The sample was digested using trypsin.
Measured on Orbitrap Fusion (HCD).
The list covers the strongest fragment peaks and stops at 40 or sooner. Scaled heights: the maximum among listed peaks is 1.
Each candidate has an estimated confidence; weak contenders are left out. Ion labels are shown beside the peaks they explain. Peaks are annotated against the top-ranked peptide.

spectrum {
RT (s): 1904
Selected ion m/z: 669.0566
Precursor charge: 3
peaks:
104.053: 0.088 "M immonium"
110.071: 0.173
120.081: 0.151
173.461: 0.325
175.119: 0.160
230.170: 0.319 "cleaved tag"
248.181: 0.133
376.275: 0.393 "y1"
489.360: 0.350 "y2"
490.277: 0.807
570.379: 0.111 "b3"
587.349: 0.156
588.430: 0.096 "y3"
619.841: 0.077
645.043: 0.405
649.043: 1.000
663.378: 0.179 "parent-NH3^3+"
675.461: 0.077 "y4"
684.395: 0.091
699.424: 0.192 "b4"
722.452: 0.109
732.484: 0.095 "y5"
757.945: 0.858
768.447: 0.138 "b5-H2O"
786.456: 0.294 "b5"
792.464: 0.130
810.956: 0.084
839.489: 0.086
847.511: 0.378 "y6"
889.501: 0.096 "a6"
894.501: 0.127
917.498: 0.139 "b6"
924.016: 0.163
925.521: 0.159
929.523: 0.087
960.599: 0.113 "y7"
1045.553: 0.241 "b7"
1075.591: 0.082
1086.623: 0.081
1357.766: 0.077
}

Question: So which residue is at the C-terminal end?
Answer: Lysine [K].

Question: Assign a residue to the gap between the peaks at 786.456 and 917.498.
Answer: The interval measures 131.042 and matches methionine (M), residue mass 131.040.

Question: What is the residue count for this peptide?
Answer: 14 residues in total.

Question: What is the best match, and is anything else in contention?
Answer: (+229.16)-NLIESMQIN(+0.98)GSVLK(+229.16)
Assignment confidence: 90%

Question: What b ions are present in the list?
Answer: b3, b4, b5, b6 and b7.

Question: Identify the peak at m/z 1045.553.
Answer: It is b7 at m/z 1045.553: the first 7 residues (NLIESMQ), charge 1+.

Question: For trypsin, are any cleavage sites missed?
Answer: Zero missed sites.

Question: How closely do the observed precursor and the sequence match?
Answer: We calculate m/z 669.0516, so the error is +7.4 ppm.